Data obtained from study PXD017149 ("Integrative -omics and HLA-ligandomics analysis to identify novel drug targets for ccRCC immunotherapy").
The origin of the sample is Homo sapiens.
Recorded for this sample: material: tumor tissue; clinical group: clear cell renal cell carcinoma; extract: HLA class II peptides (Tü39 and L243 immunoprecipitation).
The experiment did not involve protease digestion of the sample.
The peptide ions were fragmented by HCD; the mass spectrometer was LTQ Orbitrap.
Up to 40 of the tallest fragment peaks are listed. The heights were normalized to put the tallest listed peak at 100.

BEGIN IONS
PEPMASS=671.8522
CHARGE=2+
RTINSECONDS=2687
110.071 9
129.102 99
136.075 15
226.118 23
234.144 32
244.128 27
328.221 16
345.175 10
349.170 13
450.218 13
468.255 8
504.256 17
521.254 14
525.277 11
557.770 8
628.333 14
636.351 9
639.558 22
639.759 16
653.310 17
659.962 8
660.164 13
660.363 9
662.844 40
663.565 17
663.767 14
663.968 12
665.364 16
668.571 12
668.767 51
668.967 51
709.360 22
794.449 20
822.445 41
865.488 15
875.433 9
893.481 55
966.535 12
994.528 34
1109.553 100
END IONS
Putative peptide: [-17.0265]-QRSLGPSLATDKS
Match probability: 0.99
Modifications: cyclisation to pyroglutamate on the N-terminus | Chemical formula: C56H95N17O21 | Calculated monoisotopic mass: 1341.6888 Da | Error: +0.7 ppm | Explained intensity: 49% | From protein: Thioredoxin-related transmembrane protein 1 (TMX1, Q9H3N1) | Residues: 268-280 | Stretches of unproven order: Q1-L4, P6-S7, K12-S13
Matched peaks: y2+ = 234.144, y3+ = 349.170, y4+ = 450.218, y5+ = 521.254, b4+ = 468.255, b5+ = 525.277, b7+ = 709.360, b8+ = 822.445, b9+ = 893.481, b10+ = 994.528, b11+ = 1109.553, a8+ = 794.449, a9+ = 865.488, a10+ = 966.535, parent-H2O++ = 662.844, internal DK = 244.128, internal TDK = 345.175